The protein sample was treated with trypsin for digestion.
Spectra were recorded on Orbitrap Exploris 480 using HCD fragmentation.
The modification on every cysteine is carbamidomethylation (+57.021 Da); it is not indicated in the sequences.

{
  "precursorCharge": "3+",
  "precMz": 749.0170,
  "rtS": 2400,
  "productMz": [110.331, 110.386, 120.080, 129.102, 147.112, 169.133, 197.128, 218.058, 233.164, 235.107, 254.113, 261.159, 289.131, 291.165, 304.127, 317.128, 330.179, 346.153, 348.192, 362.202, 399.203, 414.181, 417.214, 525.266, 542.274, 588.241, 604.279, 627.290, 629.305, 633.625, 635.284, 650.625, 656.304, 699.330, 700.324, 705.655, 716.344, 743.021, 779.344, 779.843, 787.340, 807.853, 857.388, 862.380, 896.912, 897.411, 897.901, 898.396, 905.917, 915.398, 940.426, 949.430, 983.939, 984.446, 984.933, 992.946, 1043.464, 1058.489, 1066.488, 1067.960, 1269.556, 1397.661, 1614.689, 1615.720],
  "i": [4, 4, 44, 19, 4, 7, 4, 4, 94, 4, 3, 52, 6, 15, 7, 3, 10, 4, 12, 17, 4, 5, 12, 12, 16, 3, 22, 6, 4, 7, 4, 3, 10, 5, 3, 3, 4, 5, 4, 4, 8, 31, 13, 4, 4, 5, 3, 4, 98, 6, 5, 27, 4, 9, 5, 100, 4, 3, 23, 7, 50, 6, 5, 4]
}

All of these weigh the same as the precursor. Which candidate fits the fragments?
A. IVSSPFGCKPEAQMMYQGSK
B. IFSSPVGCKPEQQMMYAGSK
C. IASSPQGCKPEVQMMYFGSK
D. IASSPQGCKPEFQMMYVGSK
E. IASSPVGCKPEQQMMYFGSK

(B)
b and y ion matches: 11 for A, 22 for B, 3 for C, 3 for D and 3 for E.

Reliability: firm
Labelled peaks: y1 (147.11), y3 (291.17), y4 (362.20), y5 (525.27), y6 (656.30), y7 (787.34), y8 (915.40), y9 (1043.46), y11 (1269.56), y11++ (635.28), y12 (1397.66), y12++ (699.33), y13++ (779.34), y14 (1614.69), y14++ (807.85), y15++ (857.39), y16++ (905.92), y17++ (949.43), y18++ (992.95), y19++ (1066.49), b2 (261.16), b3 (348.19), y1-H2O (129.10), y16-H2O++ (896.91), y17-H2O++ (940.43), y18-H2O++ (983.94), y18-NH3++ (984.45), b3-H2O (330.18), b4-H2O (417.21), a2 (233.16), precursor-H2O+++ (743.02), internal PV-CO (169.13), internal PV (197.13), internal GC (218.06), internal FS (235.11), internal CK (289.13), internal VGC (317.13), internal GCK (346.15), internal PVGC (414.18), internal PVGCK (542.27), F immonium (120.08), y13++ isotope (779.84), y16-H2O++ isotope (897.41)